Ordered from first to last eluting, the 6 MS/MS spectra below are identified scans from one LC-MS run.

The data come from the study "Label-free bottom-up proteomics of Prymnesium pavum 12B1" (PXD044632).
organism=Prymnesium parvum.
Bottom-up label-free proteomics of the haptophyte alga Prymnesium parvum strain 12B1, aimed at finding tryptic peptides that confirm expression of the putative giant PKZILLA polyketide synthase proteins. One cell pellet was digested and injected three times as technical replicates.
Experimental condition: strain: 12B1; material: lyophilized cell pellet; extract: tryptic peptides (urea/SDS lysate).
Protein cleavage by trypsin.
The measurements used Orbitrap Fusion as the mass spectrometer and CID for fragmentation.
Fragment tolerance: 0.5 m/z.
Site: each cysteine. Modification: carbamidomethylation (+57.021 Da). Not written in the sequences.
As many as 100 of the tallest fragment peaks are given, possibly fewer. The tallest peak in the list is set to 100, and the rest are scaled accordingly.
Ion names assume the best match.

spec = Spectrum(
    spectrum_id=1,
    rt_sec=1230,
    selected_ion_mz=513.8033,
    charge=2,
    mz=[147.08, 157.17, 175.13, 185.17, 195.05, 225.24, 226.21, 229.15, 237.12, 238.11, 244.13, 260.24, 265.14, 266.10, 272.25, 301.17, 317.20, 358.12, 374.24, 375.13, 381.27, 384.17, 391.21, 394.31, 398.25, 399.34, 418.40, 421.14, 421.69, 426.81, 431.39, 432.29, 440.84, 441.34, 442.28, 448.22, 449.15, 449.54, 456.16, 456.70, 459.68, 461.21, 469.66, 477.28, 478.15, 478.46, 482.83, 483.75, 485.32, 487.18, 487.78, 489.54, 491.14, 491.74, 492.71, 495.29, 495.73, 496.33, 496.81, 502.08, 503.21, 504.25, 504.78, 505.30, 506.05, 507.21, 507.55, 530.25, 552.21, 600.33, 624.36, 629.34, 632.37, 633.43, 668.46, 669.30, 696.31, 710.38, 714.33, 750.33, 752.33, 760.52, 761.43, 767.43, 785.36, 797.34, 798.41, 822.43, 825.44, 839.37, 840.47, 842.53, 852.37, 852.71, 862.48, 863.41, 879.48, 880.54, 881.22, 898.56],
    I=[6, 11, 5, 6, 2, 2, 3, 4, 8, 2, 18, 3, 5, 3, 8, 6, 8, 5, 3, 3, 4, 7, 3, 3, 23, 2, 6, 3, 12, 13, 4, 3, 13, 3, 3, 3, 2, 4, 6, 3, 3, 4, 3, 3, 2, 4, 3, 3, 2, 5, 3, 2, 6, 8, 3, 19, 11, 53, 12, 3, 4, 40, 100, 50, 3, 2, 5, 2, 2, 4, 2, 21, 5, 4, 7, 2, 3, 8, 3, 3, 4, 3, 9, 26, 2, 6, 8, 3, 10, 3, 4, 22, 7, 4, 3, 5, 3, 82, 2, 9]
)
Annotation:
- 147.08: y1+
- 260.24: y2+
- 317.20: y3+
- 629.34: y6+
- 842.53: y8+
- 421.69: y8++
- 185.17: b2+
- 398.25: b4+
- 495.29: b5+
- 710.38: b7+
- 767.43: b8+
- 880.54: b9+
- 440.84: b9++
- 825.44: y8-NH3+
- 381.27: b4-NH3+
- 477.28: b5-H2O+
- 862.48: b9-H2O+
- 157.17: a2+
- 504.78: p-H2O++
- 399.34: b4+ 13C
Shortlist:
1. ALGRPTNGLK 99%
PTMs: none | Bonds covered: 6 of 9

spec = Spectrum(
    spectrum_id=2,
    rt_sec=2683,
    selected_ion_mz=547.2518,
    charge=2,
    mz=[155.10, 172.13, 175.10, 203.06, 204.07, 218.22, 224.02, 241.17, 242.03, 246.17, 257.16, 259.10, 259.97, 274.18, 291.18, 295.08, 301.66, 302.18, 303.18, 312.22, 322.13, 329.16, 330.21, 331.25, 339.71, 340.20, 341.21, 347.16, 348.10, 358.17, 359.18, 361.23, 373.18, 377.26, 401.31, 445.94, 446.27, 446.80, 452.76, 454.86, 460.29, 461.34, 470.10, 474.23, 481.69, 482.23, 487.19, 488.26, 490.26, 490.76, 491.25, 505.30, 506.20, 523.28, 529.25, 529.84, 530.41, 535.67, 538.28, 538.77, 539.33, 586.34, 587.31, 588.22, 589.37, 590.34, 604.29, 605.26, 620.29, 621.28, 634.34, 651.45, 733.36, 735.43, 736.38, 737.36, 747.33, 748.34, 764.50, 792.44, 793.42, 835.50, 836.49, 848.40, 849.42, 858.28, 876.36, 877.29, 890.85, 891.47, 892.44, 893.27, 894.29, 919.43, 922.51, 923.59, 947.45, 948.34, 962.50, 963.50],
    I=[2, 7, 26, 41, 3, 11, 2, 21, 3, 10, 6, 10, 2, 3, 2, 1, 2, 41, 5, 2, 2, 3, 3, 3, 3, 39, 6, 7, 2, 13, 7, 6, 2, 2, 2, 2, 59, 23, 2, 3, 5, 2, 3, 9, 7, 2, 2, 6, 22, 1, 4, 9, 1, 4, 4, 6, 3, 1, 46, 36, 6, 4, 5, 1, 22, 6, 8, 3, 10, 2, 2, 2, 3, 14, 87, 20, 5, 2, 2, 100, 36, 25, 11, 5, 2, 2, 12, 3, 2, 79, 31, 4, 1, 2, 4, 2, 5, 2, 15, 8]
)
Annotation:
- 218.22: y2+
- 347.16: y3+
- 460.29: y4+
- 620.29: y5+
- 735.43: y6+
- 792.44: y7+
- 891.47: y8+
- 446.27: y8++
- 962.50: y9+
- 203.06: b2+
- 302.18: b3+
- 474.23: b5+
- 747.33: b7+
- 876.36: b8+
- 947.45: b9+
- 175.10: a2+
- 274.18: a3+
- 848.40: a8+
- 538.28: p-H2O++
- 461.34: y4+ 13C
- 621.28: y5+ 13C
- 748.34: b7+ 13C
- 793.42: y7+ 13C
- 877.29: b8+ 13C
- 892.44: y8+ 13C
- 948.34: b9+ 13C
- 963.50: y9+ 13C
Shortlist:
1. MAVGDCIEAK 99%
PTMs: only the fixed ones | Bonds covered: 9 of 9 | Protein match: Nitrate reductase (AB1Y20_022761, A0AB34JHZ0)

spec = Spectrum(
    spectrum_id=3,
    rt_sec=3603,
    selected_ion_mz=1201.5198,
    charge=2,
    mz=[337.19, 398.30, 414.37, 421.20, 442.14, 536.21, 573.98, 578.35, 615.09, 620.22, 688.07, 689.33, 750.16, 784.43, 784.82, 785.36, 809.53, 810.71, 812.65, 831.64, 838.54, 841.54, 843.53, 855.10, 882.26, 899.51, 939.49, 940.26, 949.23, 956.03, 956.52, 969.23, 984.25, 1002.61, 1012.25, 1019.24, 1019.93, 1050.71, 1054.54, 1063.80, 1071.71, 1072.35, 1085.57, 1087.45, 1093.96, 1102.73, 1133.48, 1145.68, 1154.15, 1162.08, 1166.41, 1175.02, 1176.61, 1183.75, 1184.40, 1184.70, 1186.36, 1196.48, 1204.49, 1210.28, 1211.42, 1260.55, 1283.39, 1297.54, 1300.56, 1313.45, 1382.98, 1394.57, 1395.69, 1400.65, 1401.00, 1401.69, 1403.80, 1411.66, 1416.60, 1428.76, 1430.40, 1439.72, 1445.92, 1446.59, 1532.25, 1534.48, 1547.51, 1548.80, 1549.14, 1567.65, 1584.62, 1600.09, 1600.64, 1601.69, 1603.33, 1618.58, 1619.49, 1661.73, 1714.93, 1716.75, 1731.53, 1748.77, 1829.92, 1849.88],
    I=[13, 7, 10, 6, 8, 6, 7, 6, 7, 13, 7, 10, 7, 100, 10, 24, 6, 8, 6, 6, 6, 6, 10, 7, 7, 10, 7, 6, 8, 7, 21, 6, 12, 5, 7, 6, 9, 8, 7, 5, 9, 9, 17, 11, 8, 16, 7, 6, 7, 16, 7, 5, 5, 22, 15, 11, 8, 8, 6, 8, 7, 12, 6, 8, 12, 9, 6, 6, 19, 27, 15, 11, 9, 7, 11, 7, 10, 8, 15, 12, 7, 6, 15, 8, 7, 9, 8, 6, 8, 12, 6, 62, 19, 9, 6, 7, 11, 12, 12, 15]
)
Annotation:
- 784.43: y7+
- 899.51: y8+
- 956.52: y9+
- 1400.65: y13+
- 1661.73: y15+
- 831.64: y15++
- 1748.77: y16+
- 1849.88: y17+
- 1050.71: y19++
- 1093.96: y20++
- 1204.49: b11+
- 1446.59: b13+
- 1618.58: b15+
- 939.49: y9-NH3+
- 536.21: b5-NH3+
- 1072.35: b10-NH3+
- 1300.56: b12-H2O+
- 1600.64: b15-H2O+
- 1601.69: b15-NH3+
- 1619.49: b15+ 13C
Shortlist:
1. NTSSYTSNFSDNQGDPNNQALK 99%
PTMs: none | Bonds covered: 10 of 21 | Protein match: EIF-4F 25 kDa subunit (AB1Y20_014559, A0AB34ICD2)

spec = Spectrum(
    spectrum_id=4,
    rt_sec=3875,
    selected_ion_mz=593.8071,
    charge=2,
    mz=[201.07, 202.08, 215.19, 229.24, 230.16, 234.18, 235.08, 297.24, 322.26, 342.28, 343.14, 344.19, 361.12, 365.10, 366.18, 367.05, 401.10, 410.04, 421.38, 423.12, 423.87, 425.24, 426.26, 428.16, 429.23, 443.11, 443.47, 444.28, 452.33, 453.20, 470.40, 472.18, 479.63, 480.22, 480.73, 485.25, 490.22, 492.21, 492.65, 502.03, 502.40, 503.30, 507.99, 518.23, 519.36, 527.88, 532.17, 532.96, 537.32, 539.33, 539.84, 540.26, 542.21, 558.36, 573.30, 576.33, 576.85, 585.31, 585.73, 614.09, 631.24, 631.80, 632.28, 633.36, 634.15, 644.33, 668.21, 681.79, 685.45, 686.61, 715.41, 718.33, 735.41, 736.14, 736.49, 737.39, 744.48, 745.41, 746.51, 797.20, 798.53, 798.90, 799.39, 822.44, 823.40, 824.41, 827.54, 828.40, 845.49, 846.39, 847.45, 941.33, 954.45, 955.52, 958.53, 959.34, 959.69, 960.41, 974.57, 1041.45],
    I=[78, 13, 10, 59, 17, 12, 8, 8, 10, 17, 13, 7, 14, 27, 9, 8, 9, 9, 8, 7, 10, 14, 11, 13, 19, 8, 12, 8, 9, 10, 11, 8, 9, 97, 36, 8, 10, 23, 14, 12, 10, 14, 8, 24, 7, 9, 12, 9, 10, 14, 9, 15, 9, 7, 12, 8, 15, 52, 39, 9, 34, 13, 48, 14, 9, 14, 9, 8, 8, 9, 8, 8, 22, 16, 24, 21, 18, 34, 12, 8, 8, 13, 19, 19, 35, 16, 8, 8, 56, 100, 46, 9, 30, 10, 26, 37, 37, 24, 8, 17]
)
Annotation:
- 234.18: y2+
- 365.10: y3+
- 502.40: y4+
- 631.24: y5+
- 744.48: y6+
- 845.49: y7+
- 423.12: y7++
- 958.53: y8+
- 480.22: y8++
- 229.24: b2+
- 342.28: b3+
- 443.11: b4+
- 685.45: b6+
- 822.44: b7+
- 485.25: y4-NH3+
- 425.24: b4-H2O+
- 201.07: a2+
- 585.73: p-NH3++
- 366.18: y3+ 13C
Shortlist:
1. DIITLEHMSK 99%
PTMs: none | Bonds covered: 7 of 9

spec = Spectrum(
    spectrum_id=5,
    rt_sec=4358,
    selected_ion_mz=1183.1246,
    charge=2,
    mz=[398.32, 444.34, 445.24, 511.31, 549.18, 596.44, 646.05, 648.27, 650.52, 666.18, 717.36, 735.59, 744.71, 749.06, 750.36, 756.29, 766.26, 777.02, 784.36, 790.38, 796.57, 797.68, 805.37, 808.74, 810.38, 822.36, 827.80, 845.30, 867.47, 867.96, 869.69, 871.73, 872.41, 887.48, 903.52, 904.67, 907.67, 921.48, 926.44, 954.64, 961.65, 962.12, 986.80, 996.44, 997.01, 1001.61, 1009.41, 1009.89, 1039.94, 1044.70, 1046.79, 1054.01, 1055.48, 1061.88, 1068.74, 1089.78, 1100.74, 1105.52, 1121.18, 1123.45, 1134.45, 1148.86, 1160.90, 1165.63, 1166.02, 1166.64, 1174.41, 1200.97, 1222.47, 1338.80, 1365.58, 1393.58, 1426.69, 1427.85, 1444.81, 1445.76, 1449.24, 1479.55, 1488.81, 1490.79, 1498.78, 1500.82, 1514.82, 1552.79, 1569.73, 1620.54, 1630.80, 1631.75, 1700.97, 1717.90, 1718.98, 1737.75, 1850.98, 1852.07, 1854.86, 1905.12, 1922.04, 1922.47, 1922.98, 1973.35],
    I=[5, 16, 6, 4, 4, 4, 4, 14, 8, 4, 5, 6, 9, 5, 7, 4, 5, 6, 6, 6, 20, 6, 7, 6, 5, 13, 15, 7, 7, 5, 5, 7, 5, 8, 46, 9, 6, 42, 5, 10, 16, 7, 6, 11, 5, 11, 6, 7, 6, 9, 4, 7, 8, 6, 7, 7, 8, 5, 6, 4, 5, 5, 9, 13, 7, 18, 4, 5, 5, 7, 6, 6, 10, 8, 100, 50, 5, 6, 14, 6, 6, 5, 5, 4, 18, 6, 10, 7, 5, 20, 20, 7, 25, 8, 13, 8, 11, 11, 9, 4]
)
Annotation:
- 444.34: y4+
- 796.57: y8+
- 867.47: y9+
- 954.64: y10+
- 1444.81: y14+
- 1630.80: y16+
- 1717.90: y17+
- 1854.86: y18+
- 996.44: y19++
- 511.31: b4+
- 648.27: b5+
- 735.59: b6+
- 822.36: b7+
- 921.48: b8+
- 1498.78: b13+
- 1569.73: b14+
- 1737.75: b16+
- 1850.98: b17+
- 1922.04: b18+
- 961.65: b18++
- 1166.64: y12-H2O+
- 1426.69: y14-H2O+
- 1700.97: y17-NH3+
- 717.36: b6-H2O+
- 903.52: b8-H2O+
- 1393.58: b12-H2O+
- 445.24: y4+ 13C
- 797.68: y8+ 13C
- 904.67: b8-H2O+ 13C
- 1445.76: y14+ 13C
- 1631.75: y16+ 13C
- 1718.98: y17+ 13C
- 1852.07: b17+ 13C
Shortlist:
1. IFLHHSSVPYTESAPALAPVTK 99%
PTMs: none | Bonds covered: 12 of 21 | Protein match: Uncharacterized protein (AB1Y20_011558, A0AB34IJH0)

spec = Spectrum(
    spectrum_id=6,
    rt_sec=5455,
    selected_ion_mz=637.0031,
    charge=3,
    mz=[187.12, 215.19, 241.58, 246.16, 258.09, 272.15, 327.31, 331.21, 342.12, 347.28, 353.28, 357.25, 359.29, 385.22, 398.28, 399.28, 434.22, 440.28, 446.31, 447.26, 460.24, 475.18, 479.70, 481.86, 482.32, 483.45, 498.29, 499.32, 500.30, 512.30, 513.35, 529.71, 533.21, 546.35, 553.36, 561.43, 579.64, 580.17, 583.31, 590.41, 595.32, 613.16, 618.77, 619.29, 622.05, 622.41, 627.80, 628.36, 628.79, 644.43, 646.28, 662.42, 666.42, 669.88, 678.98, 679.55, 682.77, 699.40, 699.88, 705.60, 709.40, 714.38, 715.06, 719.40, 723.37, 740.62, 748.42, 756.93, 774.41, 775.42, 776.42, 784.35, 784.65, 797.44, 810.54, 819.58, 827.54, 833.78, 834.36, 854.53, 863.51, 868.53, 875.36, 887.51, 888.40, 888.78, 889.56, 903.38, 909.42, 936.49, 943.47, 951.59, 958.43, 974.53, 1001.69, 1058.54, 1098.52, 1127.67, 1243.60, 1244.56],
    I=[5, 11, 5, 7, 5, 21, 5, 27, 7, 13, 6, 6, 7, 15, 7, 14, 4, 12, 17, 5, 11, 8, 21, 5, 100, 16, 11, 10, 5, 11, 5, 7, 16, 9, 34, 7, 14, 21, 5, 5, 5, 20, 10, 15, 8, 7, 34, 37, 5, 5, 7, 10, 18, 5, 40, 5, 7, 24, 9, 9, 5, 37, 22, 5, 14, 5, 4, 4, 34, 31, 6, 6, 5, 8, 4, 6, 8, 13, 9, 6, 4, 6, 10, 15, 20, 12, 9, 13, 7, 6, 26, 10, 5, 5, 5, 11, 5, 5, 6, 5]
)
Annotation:
- 385.22: y3+
- 482.32: y4+
- 553.36: y5+
- 666.42: y6+
- 475.18: y9++
- 533.21: y10++
- 595.32: b6+
- 1243.60: b12+
- 622.41: b12++
- 678.98: b13++
- 714.38: b14++
- 748.42: y7-NH3+
- 272.15: y2+ or b3+
- 483.45: y4+ 13C
- 1244.56: b12+ 13C
Shortlist:
1. TVAPPESYDPSVLAPIPR 99%
PTMs: none | Bonds covered: 7 of 17 | Protein match: NADPH-dependent 7-cyano-7-deazaguanine reductase N-terminal domain-containing protein (AB1Y20_001889, A0AB34J910)